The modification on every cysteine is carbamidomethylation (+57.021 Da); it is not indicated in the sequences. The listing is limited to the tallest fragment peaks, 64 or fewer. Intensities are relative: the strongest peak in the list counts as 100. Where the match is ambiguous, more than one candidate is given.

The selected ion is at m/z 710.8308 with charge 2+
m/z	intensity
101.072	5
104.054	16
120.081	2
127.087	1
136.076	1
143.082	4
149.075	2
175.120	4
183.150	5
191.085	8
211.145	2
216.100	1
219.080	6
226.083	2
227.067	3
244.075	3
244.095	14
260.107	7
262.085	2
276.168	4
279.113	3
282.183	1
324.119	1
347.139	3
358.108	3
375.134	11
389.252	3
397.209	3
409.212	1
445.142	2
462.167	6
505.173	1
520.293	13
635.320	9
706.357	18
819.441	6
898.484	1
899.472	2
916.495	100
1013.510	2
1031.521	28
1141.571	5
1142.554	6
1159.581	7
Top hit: (carb)-SMQDPIADMLTR [80%] / other [20%]
Peaks accounted for: 916.495 = y8; 1031.521 = y9; 706.357 = y6; 104.054 = imm M; 244.095 = internal QD; 520.293 = y4; 375.134 = internal MQD; 635.320 = y5; 260.107 = internal MQ; 1159.581 = y10; 819.441 = y7; 1142.554 = y10-NH3; 101.072 = imm Q; 183.150 = internal PI-CO; 1141.571 = y10-H2O; 175.120 = y1; 276.168 = y2; 397.209 = internal DPIA; 389.252 = y3; 244.075 = b2-H2O; 899.472 = y8-NH3; 262.085 = b2; 211.145 = internal PI; 1013.510 = y9-H2O; 505.173 = b4; 898.484 = y8-H2O; 216.100 = internal QD-CO; 282.183 = internal PIA

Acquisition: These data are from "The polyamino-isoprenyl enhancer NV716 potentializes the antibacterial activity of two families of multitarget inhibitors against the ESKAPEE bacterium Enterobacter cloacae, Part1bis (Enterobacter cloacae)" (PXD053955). Sample from Enterobacter cloacae. Experimental condition: strain: ATCC 23355; material: cell lysate; extract: streptavidin enrichment of click-labelled proteins. Protein digestion was performed with trypsin. The data come from Q Exactive Plus. These are deconvoluted peaks, so an ion of higher charge, the precursor included, can appear at its 1+ m/z.